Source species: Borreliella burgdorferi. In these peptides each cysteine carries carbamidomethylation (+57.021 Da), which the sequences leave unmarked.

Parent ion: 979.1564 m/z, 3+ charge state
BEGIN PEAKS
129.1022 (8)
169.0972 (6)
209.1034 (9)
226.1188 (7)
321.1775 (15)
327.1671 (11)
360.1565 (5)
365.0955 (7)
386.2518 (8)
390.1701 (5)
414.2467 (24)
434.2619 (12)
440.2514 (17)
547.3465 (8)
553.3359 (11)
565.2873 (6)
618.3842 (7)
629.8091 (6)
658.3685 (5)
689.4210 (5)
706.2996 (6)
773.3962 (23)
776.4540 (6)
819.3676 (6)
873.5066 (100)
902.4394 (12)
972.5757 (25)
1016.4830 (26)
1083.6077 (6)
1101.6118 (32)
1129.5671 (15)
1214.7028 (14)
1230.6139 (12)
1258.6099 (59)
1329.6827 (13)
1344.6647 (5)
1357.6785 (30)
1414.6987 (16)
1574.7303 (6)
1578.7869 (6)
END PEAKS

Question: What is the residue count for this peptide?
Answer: Its length is 27 residues.

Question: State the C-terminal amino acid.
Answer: K, lysine.

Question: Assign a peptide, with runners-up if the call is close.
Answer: {"SRGLPFDENLEVGCM(ox)IEVPSAALISSK": "confident"}

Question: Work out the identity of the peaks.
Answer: y1-18 = 129.1022, y3 = 321.1775, int(PSAA) = 327.1671, int(PFD) = 360.1565, int(GCM(ox)) = 365.0955, a4 = 386.2518, int(M(ox)IE) = 390.1701, b4 = 414.2467, y4 = 434.2619, int(PSAAL) = 440.2514, y5 = 547.3465, int(PSAALI) = 553.3359, b10^2 = 565.2873, y6 = 618.3842, b11^2 = 629.8091, b6 = 658.3685, y7 = 689.4210, b7 = 773.3962, y8 = 776.4540, y9 = 873.5066, b8 = 902.4394, y10 = 972.5757, b9 = 1016.4830, y11-18 = 1083.6077, y11 = 1101.6118, b10 = 1129.5671, y12 = 1214.7028, a11 = 1230.6139, b11 = 1258.6099, a12 = 1329.6827, b12 = 1357.6785, b13 = 1414.6987, b14 = 1574.7303, y15 = 1578.7869